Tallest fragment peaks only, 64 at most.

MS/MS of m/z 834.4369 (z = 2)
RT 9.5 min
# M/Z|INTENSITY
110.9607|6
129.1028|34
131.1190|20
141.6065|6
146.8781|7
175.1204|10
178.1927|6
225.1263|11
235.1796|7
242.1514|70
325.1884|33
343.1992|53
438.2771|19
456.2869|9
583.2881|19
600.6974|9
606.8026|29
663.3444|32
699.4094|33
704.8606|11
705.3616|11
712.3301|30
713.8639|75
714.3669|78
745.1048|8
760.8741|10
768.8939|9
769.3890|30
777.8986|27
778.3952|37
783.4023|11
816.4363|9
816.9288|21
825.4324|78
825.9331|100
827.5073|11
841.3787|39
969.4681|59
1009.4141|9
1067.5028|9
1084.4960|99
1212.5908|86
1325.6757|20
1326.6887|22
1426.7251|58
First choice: IQTLKDKEETYGSR, 99%
Mass error: +4.0 ppm
Bonds covered: 10 of 13
Protein match: Protein RecA (recA, A0A4P6HGW3)
Precursor neutral mass: 1666.859 Da
Stretches of unproven order: T10-S13
Assignments: 175.1204 = y1, 583.2881 = y5, 712.3301 = y6, 841.3787 = y7, 969.4681 = y8, 1084.4960 = y9, 1212.5908 = y10, 606.8026 = y10++, 1325.6757 = y11, 663.3444 = y11++, 1426.7251 = y12, 713.8639 = y12++, 777.8986 = y13++, 242.1514 = b2, 343.1992 = b3, 456.2869 = b4, 699.4094 = b6, 827.5073 = b7, 704.8606 = y12-H2O++, 705.3616 = y12-NH3++, 768.8939 = y13-H2O++, 769.3890 = y13-NH3++, 225.1263 = b2-NH3, 325.1884 = b3-H2O, 438.2771 = b4-H2O, 825.4324 = parent-H2O++, 825.9331 = parent-NH3++, 714.3669 = y12++ isotope, 778.3952 = y13++ isotope, 1326.6887 = y11 isotope

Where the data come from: The sample: material: cells; genotype: wild type; treatment: electron donor: ethanol; dose: 20 mM; medium: sulfate basal medium with cobalt and vitamin B12; time: mid-exponential phase. Digestion of the proteins employed trypsin. The measurements used Orbitrap Exploris 480 as the mass spectrometer and HCD for fragmentation.